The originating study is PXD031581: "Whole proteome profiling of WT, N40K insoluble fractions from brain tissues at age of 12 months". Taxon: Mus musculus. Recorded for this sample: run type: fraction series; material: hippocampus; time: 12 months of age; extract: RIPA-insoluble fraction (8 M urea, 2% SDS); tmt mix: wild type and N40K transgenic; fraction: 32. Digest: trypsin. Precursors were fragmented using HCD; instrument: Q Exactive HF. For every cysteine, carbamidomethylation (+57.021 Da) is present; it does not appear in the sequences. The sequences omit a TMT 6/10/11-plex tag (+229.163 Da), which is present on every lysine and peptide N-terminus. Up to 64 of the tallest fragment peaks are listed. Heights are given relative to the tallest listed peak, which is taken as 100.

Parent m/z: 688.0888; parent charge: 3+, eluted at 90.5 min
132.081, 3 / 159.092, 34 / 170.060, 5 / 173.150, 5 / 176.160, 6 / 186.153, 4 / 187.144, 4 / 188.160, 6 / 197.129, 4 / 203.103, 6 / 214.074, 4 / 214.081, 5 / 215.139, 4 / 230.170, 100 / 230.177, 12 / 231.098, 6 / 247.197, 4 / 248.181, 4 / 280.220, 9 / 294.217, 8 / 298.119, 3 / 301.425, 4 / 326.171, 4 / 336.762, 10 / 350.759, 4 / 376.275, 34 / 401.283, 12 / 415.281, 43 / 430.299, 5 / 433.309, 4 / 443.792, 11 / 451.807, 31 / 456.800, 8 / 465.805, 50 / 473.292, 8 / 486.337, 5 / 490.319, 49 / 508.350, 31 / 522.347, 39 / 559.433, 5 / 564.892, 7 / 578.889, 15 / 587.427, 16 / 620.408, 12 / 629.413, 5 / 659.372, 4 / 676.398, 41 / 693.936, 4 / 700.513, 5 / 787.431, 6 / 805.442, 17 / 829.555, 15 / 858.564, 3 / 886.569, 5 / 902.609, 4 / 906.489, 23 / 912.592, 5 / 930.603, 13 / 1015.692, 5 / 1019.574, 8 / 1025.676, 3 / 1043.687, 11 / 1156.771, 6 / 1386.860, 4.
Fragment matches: 376.275 (y1 +K) | 490.319 (y2 +N) | 676.398 (y3 +W) | 805.442 (y4 +E) | 906.489 (y5 +T) | 1019.574 (y6 +L) | 587.427 (b1 +K) | 294.217 (b1(2+)) | 700.513 (b2 +I) | 350.759 (b2(2+)) | 829.555 (b3 +E) | 415.281 (b3(2+)) | 930.603 (b4 +T) | 465.805 (b4(2+)) | 1043.687 (b5 +L) | 522.347 (b5(2+)) | 1156.771 (b6 +L) | 578.889 (b6(2+)) | 629.413 (b7(2+) +T) | 1386.860 (b8 +E) | 693.936 (b8(2+)) | 473.292 (y2-17) | 659.372 (y3-17) | 787.431 (y4-18) | 912.592 (b4-18) | 456.800 (b4-18(2+)) | 1025.676 (b5-18) | 620.408 (b7-18(2+)) | 559.433 (a1) | 902.609 (a4) | 1015.692 (a5) | 187.144 (int(TL-28)) | 197.129 (int(TL-18)) | 203.103 (int(ET-28)) | 215.139 (int(TL)) | 231.098 (int(ET)) | 159.092 (immonium W) | 230.170 (whole tag)
Candidate: KIETLLTEWNK 0.99
Modified residues: only the fixed ones
Formula: C87[13C]12H163N18[15N]3O25
Explained intensity: 76%
Cleavages seen: 10 of 10
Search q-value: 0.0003
Protein match: DmX-like protein 2 (Dmxl2, Q8BPN8)
Protein positions: 494-504
Observed mass: 2061.245 Da